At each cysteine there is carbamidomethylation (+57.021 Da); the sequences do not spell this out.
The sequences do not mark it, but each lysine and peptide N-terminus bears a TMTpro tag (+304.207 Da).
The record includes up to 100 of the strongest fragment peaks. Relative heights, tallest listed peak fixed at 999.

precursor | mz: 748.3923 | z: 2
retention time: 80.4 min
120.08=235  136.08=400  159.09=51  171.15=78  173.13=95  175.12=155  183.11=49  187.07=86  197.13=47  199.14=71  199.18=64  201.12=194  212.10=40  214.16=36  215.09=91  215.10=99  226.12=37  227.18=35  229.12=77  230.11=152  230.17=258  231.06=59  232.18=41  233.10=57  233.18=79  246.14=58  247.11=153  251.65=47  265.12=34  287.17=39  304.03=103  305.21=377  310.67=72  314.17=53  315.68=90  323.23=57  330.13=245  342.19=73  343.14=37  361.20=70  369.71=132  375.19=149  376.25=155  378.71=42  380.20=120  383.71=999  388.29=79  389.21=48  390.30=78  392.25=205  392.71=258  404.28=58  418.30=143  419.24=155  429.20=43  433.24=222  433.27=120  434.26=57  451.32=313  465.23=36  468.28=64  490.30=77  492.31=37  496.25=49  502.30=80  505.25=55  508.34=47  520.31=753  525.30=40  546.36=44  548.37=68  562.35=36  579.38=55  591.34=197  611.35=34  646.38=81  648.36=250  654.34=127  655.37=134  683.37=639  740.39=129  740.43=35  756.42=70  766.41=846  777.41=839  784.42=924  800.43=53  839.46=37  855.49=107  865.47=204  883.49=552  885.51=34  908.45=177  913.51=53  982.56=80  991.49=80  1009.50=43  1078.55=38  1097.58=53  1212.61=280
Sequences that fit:
- AGGTGEMTQLLN: 0.90
Formula: C56[13C]7H107N15[15N]2O22S; Mass error: +1.8 ppm; Bonds covered: 9 of 11; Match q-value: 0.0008; Source protein: Fructose-1,6-bisphosphatase 1 (Fbp1, P19112); Precursor neutral mass: 1494.770 Da
Peak assignments:
mz,ion
229.12,y2-NH3
246.14,y2
305.21,cleaved tag
376.25,b1
433.27,b2
490.30,b3
591.34,b4
648.36,b5
777.41,b6
908.45,b7
991.49,b8-H2O
1009.50,b8

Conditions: The analysed material came from Rattus norvegicus. Experimental condition: strain: Wistar (RjHan:WI), male; material: liver; fraction: 1. The peptides come from proteins digested with trypsin. Fragmentation: HCD; instrument: Q Exactive HF.